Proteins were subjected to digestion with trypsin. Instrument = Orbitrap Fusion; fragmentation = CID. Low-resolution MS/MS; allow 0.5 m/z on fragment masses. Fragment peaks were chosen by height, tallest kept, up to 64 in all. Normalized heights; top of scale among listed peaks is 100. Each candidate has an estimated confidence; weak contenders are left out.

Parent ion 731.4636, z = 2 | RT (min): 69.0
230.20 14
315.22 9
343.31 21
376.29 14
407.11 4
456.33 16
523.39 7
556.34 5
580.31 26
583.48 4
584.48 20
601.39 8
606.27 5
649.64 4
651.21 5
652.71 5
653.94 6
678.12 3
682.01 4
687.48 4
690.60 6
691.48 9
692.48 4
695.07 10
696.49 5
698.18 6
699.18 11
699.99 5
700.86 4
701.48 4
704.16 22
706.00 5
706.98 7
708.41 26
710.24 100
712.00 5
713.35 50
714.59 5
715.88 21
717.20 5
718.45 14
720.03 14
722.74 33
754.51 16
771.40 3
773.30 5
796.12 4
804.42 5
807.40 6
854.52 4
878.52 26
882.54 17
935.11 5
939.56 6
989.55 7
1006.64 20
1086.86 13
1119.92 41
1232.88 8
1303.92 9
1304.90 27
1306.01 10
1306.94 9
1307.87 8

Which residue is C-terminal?
Lysine, written K.

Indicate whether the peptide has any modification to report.
Yes. The peptide carries the following: a TMT 6/10/11-plex tag on the N-terminus, acetylation on K4 and a TMT 6/10/11-plex tag on K8.

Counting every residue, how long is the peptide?
It has 8 residues.

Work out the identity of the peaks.
376.29 (y1 +K(tmt)), 523.39 (y2 +F), 580.31 (y3 +G), 708.41 (y4 +Q), 878.52 (y5 +K(ac)), 1006.64 (y6 +Q), 1119.92 (y7 +L), 343.31 (b1 +(tmt)-I), 456.33 (b2 +L), 584.48 (b3 +Q), 754.51 (b4 +K(ac)), 882.54 (b5 +Q), 939.56 (b6 +G), 691.48 (y4-NH3), 989.55 (y6-NH3), 315.22 (a1), 556.34 (a3), 854.52 (a5), 722.74 (p-H2O++), 692.48 (y4-NH3 isotope)

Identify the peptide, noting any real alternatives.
{"(tmt)-ILQK(ac)QGFK(tmt)": "99%"}